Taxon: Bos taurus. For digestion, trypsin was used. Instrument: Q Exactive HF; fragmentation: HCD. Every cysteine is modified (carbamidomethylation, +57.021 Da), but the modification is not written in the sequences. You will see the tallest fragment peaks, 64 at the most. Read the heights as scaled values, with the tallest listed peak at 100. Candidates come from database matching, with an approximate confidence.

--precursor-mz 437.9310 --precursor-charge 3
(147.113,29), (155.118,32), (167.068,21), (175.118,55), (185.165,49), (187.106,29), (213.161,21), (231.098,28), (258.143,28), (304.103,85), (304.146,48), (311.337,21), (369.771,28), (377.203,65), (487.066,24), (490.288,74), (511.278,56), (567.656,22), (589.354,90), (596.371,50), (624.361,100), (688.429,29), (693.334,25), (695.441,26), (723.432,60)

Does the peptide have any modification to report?
None.

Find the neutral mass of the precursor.
First m/z − 1.00728, then × 3: 1310.771 Da.

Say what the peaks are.
- y1, 147.113
- int LV-CO, 185.165
- int LV, 213.161
- int TE, 231.098
- y2-H2O, 258.143
- y3, 377.203
- y4, 490.288
- b4, 511.278
- y5, 589.354
- a5, 596.371
- b5, 624.361
- y6, 688.429
- a6, 695.441
- b6, 723.432

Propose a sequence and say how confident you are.
WRPALVVLTEK [almost certain, 99%]

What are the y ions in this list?
y1, y3, y4, y5 and y6.